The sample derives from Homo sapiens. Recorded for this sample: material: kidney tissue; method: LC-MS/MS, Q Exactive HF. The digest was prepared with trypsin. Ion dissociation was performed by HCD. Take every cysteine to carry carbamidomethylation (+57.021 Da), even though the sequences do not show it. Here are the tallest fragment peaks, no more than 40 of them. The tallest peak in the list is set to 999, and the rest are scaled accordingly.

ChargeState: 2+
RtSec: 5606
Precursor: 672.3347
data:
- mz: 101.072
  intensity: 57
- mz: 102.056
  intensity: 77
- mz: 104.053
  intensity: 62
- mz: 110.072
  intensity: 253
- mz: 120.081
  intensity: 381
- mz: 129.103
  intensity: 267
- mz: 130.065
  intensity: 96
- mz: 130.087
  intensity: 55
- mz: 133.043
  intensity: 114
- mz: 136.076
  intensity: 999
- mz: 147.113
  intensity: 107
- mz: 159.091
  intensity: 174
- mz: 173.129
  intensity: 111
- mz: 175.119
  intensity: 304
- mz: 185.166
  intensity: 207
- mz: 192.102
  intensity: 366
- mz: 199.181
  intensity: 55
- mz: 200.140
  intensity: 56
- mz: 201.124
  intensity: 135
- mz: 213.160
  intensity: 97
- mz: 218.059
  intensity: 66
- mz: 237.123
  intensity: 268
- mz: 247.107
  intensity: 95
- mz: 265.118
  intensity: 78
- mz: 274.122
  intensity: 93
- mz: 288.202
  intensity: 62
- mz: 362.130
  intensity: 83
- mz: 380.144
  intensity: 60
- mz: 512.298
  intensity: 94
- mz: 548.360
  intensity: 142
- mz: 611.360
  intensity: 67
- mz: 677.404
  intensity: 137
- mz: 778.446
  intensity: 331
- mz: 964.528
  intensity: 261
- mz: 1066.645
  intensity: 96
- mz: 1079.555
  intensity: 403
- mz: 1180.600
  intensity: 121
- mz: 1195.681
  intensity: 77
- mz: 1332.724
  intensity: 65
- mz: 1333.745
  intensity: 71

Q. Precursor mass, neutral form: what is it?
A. By the relation M = (m/z − 1.00728) × 2, M is 1342.655 Da.

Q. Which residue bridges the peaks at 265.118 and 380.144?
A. The gap equals 115.026 and corresponds to aspartate (D), which has a residue mass of 115.027.

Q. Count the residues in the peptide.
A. Length: 10 residues.

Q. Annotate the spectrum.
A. 136.076 (immonium Y), 1079.555 (y8), 120.081 (immonium F), 778.446 (y6), 175.119 (y1), 237.123 (a2), 964.528 (y7), 159.091 (immonium W), 548.360 (y4), 677.404 (y5), 1180.600 (y9), 247.107 (b2-H2O), 362.130 (b3-H2O), 265.118 (b2), 102.056 (immonium E), 288.202 (y2), 380.144 (b3)

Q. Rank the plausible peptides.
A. YTDWTEFLIR
Certainty: 99%

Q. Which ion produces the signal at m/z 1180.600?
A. m/z 1180.600 represents y9, namely the last 9 residues (TDWTEFLIR), charge 1+.

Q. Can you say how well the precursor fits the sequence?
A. The theoretical value, m/z 672.3352, yields a relative error of -0.7 ppm.

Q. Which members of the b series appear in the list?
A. b2 and b3.

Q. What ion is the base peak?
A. Identity of m/z 136.076: immonium Y - the immonium ion of tyrosine.